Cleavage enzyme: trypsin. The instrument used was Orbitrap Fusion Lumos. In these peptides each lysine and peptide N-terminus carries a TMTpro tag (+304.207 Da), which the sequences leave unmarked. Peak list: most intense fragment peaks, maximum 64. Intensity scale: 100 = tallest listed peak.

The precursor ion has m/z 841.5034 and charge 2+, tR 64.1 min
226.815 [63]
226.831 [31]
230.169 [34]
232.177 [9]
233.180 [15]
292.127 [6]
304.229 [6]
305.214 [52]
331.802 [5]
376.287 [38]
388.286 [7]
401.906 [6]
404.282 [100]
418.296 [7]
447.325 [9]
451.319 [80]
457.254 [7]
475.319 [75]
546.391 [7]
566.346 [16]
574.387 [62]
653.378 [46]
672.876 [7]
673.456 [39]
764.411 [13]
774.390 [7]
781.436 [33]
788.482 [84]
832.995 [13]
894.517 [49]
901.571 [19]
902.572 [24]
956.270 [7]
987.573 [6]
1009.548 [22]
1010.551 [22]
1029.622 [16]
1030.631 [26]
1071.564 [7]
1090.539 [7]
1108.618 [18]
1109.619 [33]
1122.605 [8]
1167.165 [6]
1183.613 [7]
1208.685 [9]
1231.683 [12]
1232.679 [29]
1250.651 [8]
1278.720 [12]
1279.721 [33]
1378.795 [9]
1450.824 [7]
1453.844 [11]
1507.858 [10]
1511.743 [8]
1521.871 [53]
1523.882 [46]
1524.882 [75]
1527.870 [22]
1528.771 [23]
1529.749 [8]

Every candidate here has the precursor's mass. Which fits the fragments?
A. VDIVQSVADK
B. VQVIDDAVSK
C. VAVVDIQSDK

Chosen: C (VAVVDIQSDK).

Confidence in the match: 99%
Assigned peaks:
mz,ion
404.282,b1+
788.482,b5+
451.319,y1+
475.319,b2+
574.387,b3+
305.214,cleaved tag
894.517,y5+
653.378,y3+
673.456,b4+
376.287,a1+
781.436,y4+
1010.551,y6+ isotope
1009.548,y6+
901.571,b6+
1108.618,y7+
566.346,y2+
1029.622,b7+
832.995,precursor-NH3++
764.411,y4-NH3+
1231.683,b9+
1278.720,y9+
447.325,a2+
546.391,a3+